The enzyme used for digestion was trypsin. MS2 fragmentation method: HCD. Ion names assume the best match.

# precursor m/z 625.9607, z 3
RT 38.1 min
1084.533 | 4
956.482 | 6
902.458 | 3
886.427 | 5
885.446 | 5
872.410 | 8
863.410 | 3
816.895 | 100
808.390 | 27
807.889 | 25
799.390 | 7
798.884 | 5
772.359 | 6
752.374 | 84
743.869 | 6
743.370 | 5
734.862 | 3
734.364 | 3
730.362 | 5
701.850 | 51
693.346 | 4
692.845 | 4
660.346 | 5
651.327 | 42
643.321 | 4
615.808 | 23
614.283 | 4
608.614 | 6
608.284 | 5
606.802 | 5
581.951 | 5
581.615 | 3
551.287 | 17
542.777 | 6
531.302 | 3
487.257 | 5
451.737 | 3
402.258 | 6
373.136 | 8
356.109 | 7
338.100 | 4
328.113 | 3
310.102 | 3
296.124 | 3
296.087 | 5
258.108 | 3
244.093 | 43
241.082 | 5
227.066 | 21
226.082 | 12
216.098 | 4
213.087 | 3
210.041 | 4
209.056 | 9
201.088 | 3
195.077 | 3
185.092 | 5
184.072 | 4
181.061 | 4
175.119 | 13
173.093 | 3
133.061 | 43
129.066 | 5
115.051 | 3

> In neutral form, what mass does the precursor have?
The neutral mass is 1874.860 Da, from (m/z − 1.00728) × 3.

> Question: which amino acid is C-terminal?
R (arginine).

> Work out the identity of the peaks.
175.119 (y1); 402.258 (y3); 531.302 (y4); 660.346 (y5); 451.737 (y7++); 487.257 (y8++); 551.287 (y9++); 615.808 (y10++); 651.327 (y11++); 701.850 (y12++); 752.374 (y13++); 816.895 (y14++); 244.093 (b2); 373.136 (b3); 643.321 (y5-NH3); 772.359 (y6-NH3); 885.446 (y7-NH3); 956.482 (y8-NH3); 1084.533 (y9-NH3); 542.777 (y9-NH3++); 606.802 (y10-H2O++); 692.845 (y12-H2O++); 743.370 (y13-H2O++); 807.889 (y14-H2O++); 872.410 (y15-NH3++); 226.082 (b2-H2O); 227.066 (b2-NH3); 356.109 (b3-NH3); 216.098 (a2); 173.093 (internal TA); 201.088 (internal AE); 258.108 (internal QE); 693.346 (y12-H2O++ isotope); 743.869 (y13-H2O++ isotope); 808.390 (y14-H2O++ isotope)

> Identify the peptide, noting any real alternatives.
DQETTAEQALEEEARR
Est. probability: 0.99
Runners-up: -

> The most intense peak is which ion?
The peak at m/z 816.895 belongs to y14++, i.e. the last 14 residues (ETTAEQALEEEARR), charge 2+.

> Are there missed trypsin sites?
The number of missed sites is 1: after R15.

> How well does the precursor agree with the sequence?
The computed m/z is 625.9608; the error is therefore -0.2 ppm.

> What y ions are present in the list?
y1, y3, y4, y5, y7, y8, y9, y10, y11, y12, y13 and y14.